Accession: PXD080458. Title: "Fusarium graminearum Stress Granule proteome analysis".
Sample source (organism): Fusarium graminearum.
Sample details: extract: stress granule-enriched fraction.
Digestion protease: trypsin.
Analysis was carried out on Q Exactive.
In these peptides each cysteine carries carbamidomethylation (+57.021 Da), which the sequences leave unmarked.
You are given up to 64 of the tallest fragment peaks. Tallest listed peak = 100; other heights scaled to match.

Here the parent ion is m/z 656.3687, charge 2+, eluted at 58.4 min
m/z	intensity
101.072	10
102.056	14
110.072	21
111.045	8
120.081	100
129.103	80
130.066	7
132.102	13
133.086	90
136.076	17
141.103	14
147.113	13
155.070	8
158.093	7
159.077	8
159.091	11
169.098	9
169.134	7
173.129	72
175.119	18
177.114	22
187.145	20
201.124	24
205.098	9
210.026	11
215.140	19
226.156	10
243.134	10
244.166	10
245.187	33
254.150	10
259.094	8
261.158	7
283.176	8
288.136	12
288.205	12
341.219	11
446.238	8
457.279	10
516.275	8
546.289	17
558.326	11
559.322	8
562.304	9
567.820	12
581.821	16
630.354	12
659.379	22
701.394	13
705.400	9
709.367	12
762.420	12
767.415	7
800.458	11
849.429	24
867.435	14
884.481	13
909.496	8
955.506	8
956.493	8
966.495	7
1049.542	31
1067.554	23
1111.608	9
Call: SIKQTFGFGTIL
Probability correct: 99%
Mods: none; Molecular formula: C62H98N14O17; Calculated mass: 1310.7234 Da; Matched intensity: 35%; Bonds covered: 8 of 11; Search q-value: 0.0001; Precursor neutral mass: 1310.723 Da
Interpreted peaks:
Imm-Q 101.072
Imm-F 120.081
y1 132.102
a2 173.129
b2 201.124
y2 245.187
b8-H2O 2+ 446.238
b4 457.279
b5 558.326
b11-H2O 2+ 581.821
b6 705.400
b7 762.420
b8 909.496
b10-H2O 1049.542
b10 1067.554
y10 1111.608